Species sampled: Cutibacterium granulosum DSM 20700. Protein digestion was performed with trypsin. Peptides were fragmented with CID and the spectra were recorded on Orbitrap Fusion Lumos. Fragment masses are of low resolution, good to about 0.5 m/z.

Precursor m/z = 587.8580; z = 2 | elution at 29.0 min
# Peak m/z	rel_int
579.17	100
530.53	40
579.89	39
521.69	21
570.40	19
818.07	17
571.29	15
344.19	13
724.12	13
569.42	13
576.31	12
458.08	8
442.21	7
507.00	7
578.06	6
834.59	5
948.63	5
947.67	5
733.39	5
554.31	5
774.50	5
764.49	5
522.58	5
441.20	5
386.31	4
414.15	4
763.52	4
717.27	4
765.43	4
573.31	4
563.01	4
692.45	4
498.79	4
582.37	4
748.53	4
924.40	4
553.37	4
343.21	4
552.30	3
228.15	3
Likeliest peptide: QVLAAHLVARP (0.98)
Mods: none; Formula: C53H91N17O13; Theoretical neutral mass: 1173.6982 Da; Backbone bonds with an ion: 7 of 10; Protein's organism: Cutibacterium granulosum; Residues whose order the peaks leave open: Q1-V2, H6-L7, A9-R10
Fragment annotation: 228.15 = b2, 343.21 = y3, 442.21 = y4, 530.53 = b10(2+), 579.17 = parent-H2O(2+), 692.45 = y6, 733.39 = b7, 763.52 = y7, 834.59 = y8, 947.67 = y9